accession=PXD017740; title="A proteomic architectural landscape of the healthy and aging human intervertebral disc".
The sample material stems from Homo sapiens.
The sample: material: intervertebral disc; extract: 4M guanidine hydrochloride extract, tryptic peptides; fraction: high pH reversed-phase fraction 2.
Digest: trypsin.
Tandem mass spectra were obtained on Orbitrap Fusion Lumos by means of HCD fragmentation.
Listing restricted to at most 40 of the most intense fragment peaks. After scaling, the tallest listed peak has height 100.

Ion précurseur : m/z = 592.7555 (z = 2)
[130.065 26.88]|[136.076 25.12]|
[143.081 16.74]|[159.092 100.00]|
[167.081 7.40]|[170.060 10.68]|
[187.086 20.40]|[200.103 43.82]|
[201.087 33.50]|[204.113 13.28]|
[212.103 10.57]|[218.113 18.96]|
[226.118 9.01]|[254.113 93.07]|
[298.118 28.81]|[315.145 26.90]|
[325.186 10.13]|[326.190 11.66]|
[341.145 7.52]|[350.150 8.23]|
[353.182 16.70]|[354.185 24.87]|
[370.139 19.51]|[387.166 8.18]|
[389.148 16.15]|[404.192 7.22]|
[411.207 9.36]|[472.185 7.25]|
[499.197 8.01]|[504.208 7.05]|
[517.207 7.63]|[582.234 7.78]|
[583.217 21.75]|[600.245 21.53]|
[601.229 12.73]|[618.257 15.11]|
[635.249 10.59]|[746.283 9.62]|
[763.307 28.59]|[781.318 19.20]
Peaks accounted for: y2 218.113; y3 404.192; b3 389.148; b4 517.207; b5 618.257; b6 781.318; y2-H2O 200.103; y2-NH3 201.087; y3-NH3 387.166; b4-H2O 499.197; b5-H2O 600.245; b5-NH3 601.229; b6-H2O 763.307; internal WQ 315.145; internal YW 350.150; Imm-Y 136.076; Imm-W 159.092
Assignment: QMEQTYWQA, confident
Elemental formula: C52H73N13O17S
Precursor error: -0.3 ppm
Bonds covered: 5 of 8